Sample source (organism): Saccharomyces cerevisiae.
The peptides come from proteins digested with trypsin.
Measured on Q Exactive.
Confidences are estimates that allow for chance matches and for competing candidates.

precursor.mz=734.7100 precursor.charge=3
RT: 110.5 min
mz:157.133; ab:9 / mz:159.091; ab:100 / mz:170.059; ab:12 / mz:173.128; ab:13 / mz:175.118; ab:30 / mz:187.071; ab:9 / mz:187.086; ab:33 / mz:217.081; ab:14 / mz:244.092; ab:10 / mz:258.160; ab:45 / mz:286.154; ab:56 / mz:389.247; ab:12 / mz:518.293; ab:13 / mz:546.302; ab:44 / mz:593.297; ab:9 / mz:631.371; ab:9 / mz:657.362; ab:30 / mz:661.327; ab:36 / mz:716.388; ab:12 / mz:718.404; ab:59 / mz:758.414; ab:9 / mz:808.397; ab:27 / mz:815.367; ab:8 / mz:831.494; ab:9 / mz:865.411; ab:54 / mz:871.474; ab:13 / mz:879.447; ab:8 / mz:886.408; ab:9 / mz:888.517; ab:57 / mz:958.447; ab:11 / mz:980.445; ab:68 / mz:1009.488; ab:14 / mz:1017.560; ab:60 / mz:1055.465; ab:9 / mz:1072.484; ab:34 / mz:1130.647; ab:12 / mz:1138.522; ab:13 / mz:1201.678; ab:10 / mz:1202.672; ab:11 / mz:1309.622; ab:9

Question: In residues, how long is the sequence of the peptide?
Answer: Residue count: 18.

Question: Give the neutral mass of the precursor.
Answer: The m/z less the proton mass (1.00728), all multiplied by 3, is 2201.108 Da.

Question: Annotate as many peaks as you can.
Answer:
m/z 159.091: immonium W
m/z 187.071: int. EG
m/z 244.092: int. NE
m/z 389.247: y3+
m/z 518.293: y4+
m/z 593.297: b9++
m/z 631.371: y5+
m/z 718.404: y6+
m/z 815.367: b6+
m/z 831.494: y7+
m/z 871.474: y8-NH3+
m/z 888.517: y8+
m/z 1017.560: y9+
m/z 1055.465: b8-NH3+
m/z 1072.484: b8+
m/z 1130.647: y10+
m/z 1201.678: y11+
m/z 1202.672: y11+ isotope

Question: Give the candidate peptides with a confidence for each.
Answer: WKNEQEWAIEGISIENKK - secure, 99%

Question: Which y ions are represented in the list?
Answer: y3, y4, y5, y6, y7, y8, y9, y10 and y11.